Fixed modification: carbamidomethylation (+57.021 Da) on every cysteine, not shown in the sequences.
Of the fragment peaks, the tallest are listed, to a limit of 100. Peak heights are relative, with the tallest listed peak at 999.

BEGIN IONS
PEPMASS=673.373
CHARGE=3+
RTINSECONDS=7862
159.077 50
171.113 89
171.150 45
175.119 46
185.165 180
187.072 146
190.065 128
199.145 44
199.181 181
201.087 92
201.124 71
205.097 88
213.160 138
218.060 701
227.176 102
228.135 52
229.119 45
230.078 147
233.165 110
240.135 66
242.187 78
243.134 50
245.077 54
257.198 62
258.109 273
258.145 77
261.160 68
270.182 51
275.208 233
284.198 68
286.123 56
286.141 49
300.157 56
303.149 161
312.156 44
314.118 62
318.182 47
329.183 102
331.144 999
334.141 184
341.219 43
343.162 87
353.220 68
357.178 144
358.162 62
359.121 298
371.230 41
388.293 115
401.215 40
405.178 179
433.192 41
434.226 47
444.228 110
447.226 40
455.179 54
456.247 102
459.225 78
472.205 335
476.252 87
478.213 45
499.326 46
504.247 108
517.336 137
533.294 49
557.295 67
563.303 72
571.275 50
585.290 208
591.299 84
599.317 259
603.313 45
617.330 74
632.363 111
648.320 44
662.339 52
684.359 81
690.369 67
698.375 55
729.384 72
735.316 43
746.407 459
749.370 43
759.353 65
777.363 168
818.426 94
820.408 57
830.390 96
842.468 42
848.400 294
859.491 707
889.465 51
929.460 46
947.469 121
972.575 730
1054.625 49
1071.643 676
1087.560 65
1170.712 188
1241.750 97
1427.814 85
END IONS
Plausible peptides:
* CGLLFGEAVVIINDEIKK, 0.99
Formula: C91H152N22O27S | Protein: Beta-eliminating lyase (ltaE, D5RDS2) | Species: Fusobacterium nucleatum | Observed mass: 2017.097 Da | Residues whose order the peaks leave open: C1-G2
Interpreted peaks: 159.077 int(GE-CO), 171.113 int(GL), 171.150 int(VV-CO), 185.165 int(VI-CO), 187.072 int(GE), 190.065 a2, 199.145 int(VV), 199.181 int(LL-CO), 201.087 int(EA), 205.097 int(FG), 213.160 int(VI), 218.060 b2, 227.176 int(LL), 228.135 int(IN), 230.078 int(ND), 233.165 int(LF-CO), 242.187 int(IK), 243.134 int(EI), 245.077 int(DE), 257.198 y2-H2O, 258.109 int(GEA), 261.160 int(LF), 270.182 int(AVV), 275.208 y2, 284.198 int(GLL), 300.157 int(EAV), 303.149 a3, 318.182 int(LFG), 331.144 b3, 334.141 int(FGE), 341.219 int(IIN), 343.162 int(IND), 353.220 int(EIK-H2O), 357.178 int(GEAV), 358.162 int(DEI), 359.121 int(NDE), 371.230 int(EIK), 388.293 y3, 405.178 int(FGEA), 444.228 b4, 447.226 int(LFGE), 456.247 int(IIND), 472.205 int(INDE), 499.326 y4-H2O, 517.336 y4, 563.303 a5, 591.299 b5, 632.363 y5, 648.320 b6, 729.384 y6-NH3, 746.407 y6, 749.370 a7, 759.353 b7-H2O, 777.363 b7, 820.408 a8, 830.390 b8-H2O, 842.468 y7-NH3, 848.400 b8, 859.491 y7, 929.460 b9-H2O, 947.469 b9, 972.575 y8, 1054.625 y9-NH3, 1071.643 y9, 1170.712 y10, 1241.750 y11, 1427.814 y13

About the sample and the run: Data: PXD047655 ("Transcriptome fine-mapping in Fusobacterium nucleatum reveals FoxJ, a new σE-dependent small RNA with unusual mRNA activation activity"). Derived from Fusobacterium nucleatum subsp. nucleatum ATCC 23726. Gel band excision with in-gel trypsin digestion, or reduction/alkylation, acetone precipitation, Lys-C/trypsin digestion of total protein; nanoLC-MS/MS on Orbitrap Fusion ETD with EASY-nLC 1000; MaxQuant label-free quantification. Sample details: strain: ATCC 23726; material: cells; genome: NZ_CP028109.1. Cleavage enzyme: trypsin. Peptides were fragmented with HCD and the spectra were recorded on Orbitrap Fusion.